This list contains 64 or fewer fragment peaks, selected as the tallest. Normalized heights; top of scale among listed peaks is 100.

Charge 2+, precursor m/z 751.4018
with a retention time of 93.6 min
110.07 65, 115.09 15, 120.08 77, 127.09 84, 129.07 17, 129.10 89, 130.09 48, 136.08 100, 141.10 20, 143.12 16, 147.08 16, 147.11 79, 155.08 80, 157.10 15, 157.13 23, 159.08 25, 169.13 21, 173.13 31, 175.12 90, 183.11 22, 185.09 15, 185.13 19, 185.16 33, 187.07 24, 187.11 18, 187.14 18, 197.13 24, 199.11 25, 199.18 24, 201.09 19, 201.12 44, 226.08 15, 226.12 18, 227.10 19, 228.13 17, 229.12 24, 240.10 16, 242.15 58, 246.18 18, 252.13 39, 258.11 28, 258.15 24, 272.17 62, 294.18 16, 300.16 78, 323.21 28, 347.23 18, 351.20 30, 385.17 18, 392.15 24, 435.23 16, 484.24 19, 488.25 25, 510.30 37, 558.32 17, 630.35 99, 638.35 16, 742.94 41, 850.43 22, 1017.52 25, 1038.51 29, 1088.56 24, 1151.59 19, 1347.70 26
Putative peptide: GPPVISTPDVQYTK, probability 99%
PTMs: none; Molecular formula: C68H108N16O22; Monoisotopic mass: 1500.7824 Da; Mass error: +4.4 ppm; Intensity explained: 33%; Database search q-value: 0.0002; Protein's organism: Caenorhabditis elegans; Precursor neutral mass: 1500.789 Da; Order not fixed by the main ion series: G1-P2, S6-T7, P8-D9, V10-T13
Fragment annotation:
110.07 65 <?>, 115.09 15 <?>, 120.08 77 <?>, 127.09 84 <a2>, 129.07 17 <?>, 129.10 89 <y1-H2O>, 130.09 48 <y1-NH3>, 136.08 100 <imm. Y>, 141.10 20 <?>, 143.12 16 <?>, 147.08 16 <?>, 147.11 79 <y1>, 155.08 80 <b2>, 157.10 15 <?>, 157.13 23 <?>, 159.08 25 <?>, 169.13 21 <?>, 173.13 31 <?>, 175.12 90 <?>, 183.11 22 <?>, 185.09 15 <?>, 185.13 19 <?>, 185.16 33 <?>, 187.07 24 <?>, 187.11 18 <?>, 187.14 18 <?>, 197.13 24 <?>, 199.11 25 <?>, 199.18 24 <?>, 201.09 19 <?>, 201.12 44 <?>, 226.08 15 <?>, 226.12 18 <?>, 227.10 19 <?>, 228.13 17 <?>, 229.12 24 <?>, 240.10 16 <?>, 242.15 58 <?>, 246.18 18 <?>, 252.13 39 <b3>, 258.11 28 <?>, 258.15 24 <?>, 272.17 62 <?>, 294.18 16 <internal PPV>, 300.16 78 <?>, 323.21 28 <a4>, 347.23 18 <?>, 351.20 30 <b4>, 385.17 18 <?>, 392.15 24 <?>, 435.23 16 <?>, 484.24 19 <?>, 488.25 25 <?>, 510.30 37 <?>, 558.32 17 <?>, 630.35 99 <?>, 638.35 16 <y5>, 742.94 41 <?>, 850.43 22 <y7>, 1017.52 25 <?>, 1038.51 29 <y9>, 1088.56 24 <?>, 1151.59 19 <y10>, 1347.70 26 <y12>

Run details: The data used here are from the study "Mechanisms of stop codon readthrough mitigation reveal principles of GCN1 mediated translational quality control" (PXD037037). Species in the dataset: Caenorhabditis elegans and Homo sapiens. Proteins were subjected to digestion with trypsin. Mass spectrometer: Q Exactive HF. Fragmentation method: HCD.